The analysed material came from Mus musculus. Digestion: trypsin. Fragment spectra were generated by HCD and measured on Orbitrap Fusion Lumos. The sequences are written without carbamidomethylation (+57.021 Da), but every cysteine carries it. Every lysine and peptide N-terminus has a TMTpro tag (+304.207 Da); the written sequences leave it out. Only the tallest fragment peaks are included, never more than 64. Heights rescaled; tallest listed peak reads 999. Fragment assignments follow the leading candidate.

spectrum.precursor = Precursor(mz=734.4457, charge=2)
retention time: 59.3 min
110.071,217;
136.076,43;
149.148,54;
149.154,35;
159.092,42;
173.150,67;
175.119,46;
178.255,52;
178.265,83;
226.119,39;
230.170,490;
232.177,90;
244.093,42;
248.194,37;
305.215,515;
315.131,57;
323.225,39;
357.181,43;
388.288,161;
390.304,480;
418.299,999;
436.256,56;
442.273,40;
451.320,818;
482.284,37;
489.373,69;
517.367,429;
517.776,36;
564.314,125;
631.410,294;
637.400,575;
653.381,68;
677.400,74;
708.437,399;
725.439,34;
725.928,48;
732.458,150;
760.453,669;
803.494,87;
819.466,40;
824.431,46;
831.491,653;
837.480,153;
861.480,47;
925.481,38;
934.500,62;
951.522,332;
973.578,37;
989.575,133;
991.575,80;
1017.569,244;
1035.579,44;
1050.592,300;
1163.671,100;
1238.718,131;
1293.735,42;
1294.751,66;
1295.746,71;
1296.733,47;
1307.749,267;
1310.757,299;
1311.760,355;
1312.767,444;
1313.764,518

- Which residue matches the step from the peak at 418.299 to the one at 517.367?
  Gap 99.068: valine (V), residue mass 99.068.

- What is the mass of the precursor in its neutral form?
  It comes to 1466.877 Da, via (m/z − 1.00728) × 2.

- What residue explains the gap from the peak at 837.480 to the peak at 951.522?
  The observed gap, 114.042, agrees with the residue mass of asparagine (N), 114.043.

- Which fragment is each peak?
  * 159.092 = Imm-W
* 244.093 = internal-NE
* 305.215 = whole tag
* 315.131 = internal-NEA
* 390.304 = a1
* 418.299 = b1
* 451.320 = y1
* 489.373 = a2
* 517.367 = b2
* 631.410 = b3
* 637.400 = y2
* 708.437 = y3
* 725.439 = precursor-H2O++
* 725.928 = precursor-NH3++
* 732.458 = a4
* 760.453 = b4
* 803.494 = a5
* 819.466 = y4-H2O
* 831.491 = b5
* 837.480 = y4
* 934.500 = y5-NH3
* 951.522 = y5
* 989.575 = a6
* 1017.569 = b6
* 1050.592 = y6

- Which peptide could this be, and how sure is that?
  LVNEAWK (prob. 0.99)